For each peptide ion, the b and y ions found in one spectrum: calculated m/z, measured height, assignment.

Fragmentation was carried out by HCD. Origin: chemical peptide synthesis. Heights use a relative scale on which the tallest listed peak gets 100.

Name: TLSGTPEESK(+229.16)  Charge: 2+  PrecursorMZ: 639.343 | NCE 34
215.1390 Th / 18 b2
302.1711 Th / 4 b3
359.1925 Th / 3 b4
376.2757 Th / 7 y1
409.7265 Th / 51 y5²⁺
460.2402 Th / 9 b5
463.3078 Th / 20 y2
532.2771 Th / 2 y8²⁺
592.3503 Th / 19 y3
721.3929 Th / 11 y4
818.4457 Th / 100 y5
919.4934 Th / 5 y6
976.5148 Th / 6 y7
1063.5469 Th / 9 y8

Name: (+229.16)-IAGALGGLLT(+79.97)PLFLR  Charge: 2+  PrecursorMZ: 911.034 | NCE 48
175.1190 Th / 89 y1
288.2030 Th / 20 y2
343.2543 Th / 100 b1
414.2914 Th / 55 b2
435.2714 Th / 16 y3
471.3128 Th / 86 b3
542.3500 Th / 81 b4
548.3555 Th / 4 y4
645.4083 Th / 54 y5
655.4340 Th / 23 b5
712.4555 Th / 28 b6
769.4769 Th / 65 b7
882.5610 Th / 19 b8
995.6451 Th / 3 b9

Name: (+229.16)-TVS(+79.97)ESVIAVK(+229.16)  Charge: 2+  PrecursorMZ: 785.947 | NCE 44
331.2179 Th / 74 b1
376.2757 Th / 100 y1
430.2863 Th / 40 b2
475.3441 Th / 35 y2
546.3813 Th / 42 y3
659.4653 Th / 20 y4
758.5338 Th / 4 y5
845.5658 Th / 4 y6

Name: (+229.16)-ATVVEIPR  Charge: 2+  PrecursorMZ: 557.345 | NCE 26
175.1190 Th / 12 y1
272.1717 Th / 15 y2
301.2073 Th / 17 b1
385.2558 Th / 89 y3
402.2550 Th / 7 b2
501.3234 Th / 10 b3
600.3918 Th / 10 b4
613.3668 Th / 7 y5
712.4352 Th / 6 y6
729.4344 Th / 100 b5
813.4828 Th / 14 y7
842.5185 Th / 45 b6
939.5712 Th / 2 b7

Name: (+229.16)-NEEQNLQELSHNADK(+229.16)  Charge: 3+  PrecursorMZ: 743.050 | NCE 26
344.2131 Th / 4 b1
376.2757 Th / 34 y1
407.2245 Th / 51 y5²⁺
450.7405 Th / 33 y6²⁺
473.2557 Th / 6 b2
491.3027 Th / 26 y2
507.2825 Th / 25 y7²⁺
562.3398 Th / 54 y3
571.8038 Th / 12 y8²⁺
602.2983 Th / 11 b3
635.8331 Th / 7 y9²⁺
676.3827 Th / 100 y4
692.3751 Th / 8 y10²⁺
730.3569 Th / 18 b4
749.3966 Th / 6 y11²⁺
776.3837 Th / 33 b11²⁺
813.4417 Th / 61 y5
833.4052 Th / 78 b12²⁺
844.3998 Th / 40 b5
868.9237 Th / 33 b13²⁺
877.9471 Th / 10 y13²⁺
900.4736 Th / 65 y6
926.4371 Th / 44 b14²⁺
942.4684 Th / 6 y14²⁺
957.4839 Th / 41 b6
1013.5577 Th / 16 y7
1085.5425 Th / 21 b7
1142.6003 Th / 13 y8
1214.5851 Th / 37 b8
1270.6589 Th / 7 y9
1327.6691 Th / 26 b9
1414.7012 Th / 38 b10

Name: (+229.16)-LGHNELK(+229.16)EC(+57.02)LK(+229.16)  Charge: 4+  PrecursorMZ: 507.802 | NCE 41
269.1710 Th / 47 b3²⁺
326.1924 Th / 64 b4²⁺
343.2543 Th / 22 b1
376.2757 Th / 47 y1
390.7137 Th / 35 b5²⁺
400.2757 Th / 100 b2
417.5922 Th / 5 b7³⁺
447.2558 Th / 3 b6²⁺
460.6064 Th / 2 b8³⁺
489.3598 Th / 26 y2
537.3347 Th / 44 b3
568.3491 Th / 36 y5²⁺
624.8911 Th / 23 y6²⁺
625.8847 Th / 8 b7²⁺
649.3904 Th / 22 y3
651.3776 Th / 9 b4
689.4124 Th / 12 y7²⁺
690.4060 Th / 5 b8²⁺
746.4339 Th / 10 y8²⁺
778.4330 Th / 20 y4
780.4202 Th / 8 b5
843.4741 Th / 2 y10²⁺
893.5042 Th / 3 b6

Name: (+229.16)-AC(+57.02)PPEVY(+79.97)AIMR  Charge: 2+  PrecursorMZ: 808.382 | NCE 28
175.1190 Th / 62 y1
301.2073 Th / 50 b1
306.1594 Th / 15 y2
461.2380 Th / 100 b2
490.2806 Th / 5 y4
578.2670 Th / 7 y9²⁺
658.2823 Th / 17 y10²⁺
733.3103 Th / 7 y5
784.3861 Th / 23 b5
832.3787 Th / 12 y6
883.4545 Th / 11 b6
1058.4740 Th / 10 y8
1155.5269 Th / 54 y9
1315.5575 Th / 7 y10
1441.6459 Th / 8 b10

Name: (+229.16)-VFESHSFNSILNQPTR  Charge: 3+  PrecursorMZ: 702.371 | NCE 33
175.1190 Th / 15 y1
329.2386 Th / 9 b1
373.2194 Th / 30 y3
415.2239 Th / 65 b5²⁺
458.7399 Th / 100 b6²⁺
476.3070 Th / 11 b2
501.2780 Th / 13 y4
532.2742 Th / 17 b7²⁺
589.2956 Th / 46 b8²⁺
605.3496 Th / 48 b3
615.3209 Th / 46 y5
632.8116 Th / 46 b9²⁺
689.3536 Th / 7 b10²⁺
692.3817 Th / 87 b4
707.3653 Th / 4 y12²⁺
728.4050 Th / 67 y6
745.8957 Th / 7 b11²⁺
750.8813 Th / 4 y13²⁺
802.9172 Th / 7 b12²⁺
829.4406 Th / 17 b5
841.4890 Th / 30 y7
866.9464 Th / 2 b13²⁺
916.4726 Th / 7 b6
928.5211 Th / 43 y8
1042.5640 Th / 54 y9
1189.6324 Th / 30 y10
1276.6644 Th / 30 y11

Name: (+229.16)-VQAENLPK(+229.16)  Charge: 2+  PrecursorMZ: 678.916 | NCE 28
329.2386 Th / 51 b1
376.2757 Th / 9 y1
457.2972 Th / 27 b2
473.3285 Th / 100 y2
514.8005 Th / 1 y7²⁺
528.3343 Th / 13 b3
586.4125 Th / 12 y3
657.3769 Th / 25 b4
700.4555 Th / 18 y4
771.4199 Th / 26 b5
829.4981 Th / 10 y5
884.5039 Th / 35 b6
900.5352 Th / 13 y6
1028.5938 Th / 16 y7

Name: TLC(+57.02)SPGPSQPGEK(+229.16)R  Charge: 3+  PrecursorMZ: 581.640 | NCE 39
175.1190 Th / 16 y1
215.1390 Th / 12 b2
266.6920 Th / 2 y2²⁺
375.1697 Th / 4 b3
408.2505 Th / 5 y5²⁺
472.2798 Th / 3 y6²⁺
515.7958 Th / 2 y7²⁺
532.3768 Th / 4 y2
564.3221 Th / 21 y8²⁺
592.8329 Th / 29 y9²⁺
641.3593 Th / 100 y10²⁺
684.8753 Th / 26 y11²⁺
764.8906 Th / 24 y12²⁺
815.4937 Th / 9 y5
1030.5842 Th / 1 y7
1184.6584 Th / 2 y9

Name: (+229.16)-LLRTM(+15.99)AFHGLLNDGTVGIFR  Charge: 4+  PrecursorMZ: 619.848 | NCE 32
175.1190 Th / 11 y1
322.1874 Th / 8 y2
343.2543 Th / 4 b1
405.9005 Th / 30 b8³⁺
424.9077 Th / 100 b9³⁺
435.2714 Th / 6 y3
462.6024 Th / 39 b10³⁺
492.2929 Th / 64 y4
500.2970 Th / 12 b11³⁺
538.3113 Th / 27 b12³⁺
539.8177 Th / 8 b7²⁺
576.6537 Th / 37 b13³⁺
591.3613 Th / 40 y5
595.6608 Th / 19 b14³⁺
608.3471 Th / 34 b8²⁺
629.3434 Th / 6 b15³⁺
636.8578 Th / 95 b9²⁺
692.4090 Th / 14 y6
693.3999 Th / 56 b10²⁺
749.4304 Th / 49 y7
749.9419 Th / 16 b11²⁺
806.9634 Th / 5 b12²⁺
864.4574 Th / 34 y8
892.9876 Th / 5 b14²⁺
978.5003 Th / 39 y9
1091.5844 Th / 9 y10

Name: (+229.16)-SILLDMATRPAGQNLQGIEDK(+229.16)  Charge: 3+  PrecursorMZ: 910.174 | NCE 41
317.2022 Th / 70 b1
376.2757 Th / 100 y1
430.2863 Th / 53 b2
491.3027 Th / 21 y2
543.3704 Th / 49 b3
573.3218 Th / 2 y8²⁺
615.8575 Th / 6 b9²⁺
620.3453 Th / 21 y3
656.4544 Th / 17 b4
728.4132 Th / 3 b12²⁺
733.4293 Th / 5 y4
749.9068 Th / 1 y12²⁺
771.4814 Th / 73 b5
790.4508 Th / 25 y5
792.4425 Th / 3 b13²⁺
849.4639 Th / 8 b14²⁺
878.4812 Th / 3 y14²⁺
902.5219 Th / 20 b6
906.0060 Th / 3 b15²⁺
913.9998 Th / 2 y15²⁺
918.5094 Th / 8 y6
970.0353 Th / 5 b16²⁺
973.5590 Th / 14 b7
979.5200 Th / 19 y16²⁺
998.5460 Th / 8 b17²⁺
1031.5934 Th / 6 y7
1037.0334 Th / 4 y17²⁺
1074.6067 Th / 5 b8
1093.5754 Th / 5 y18²⁺
1145.6364 Th / 4 y8
1150.1176 Th / 3 y19²⁺
1177.1228 Th / 4 b20²⁺
1230.7078 Th / 2 b9
1330.7164 Th / 3 y10
1401.7535 Th / 2 y11
1498.8063 Th / 5 y12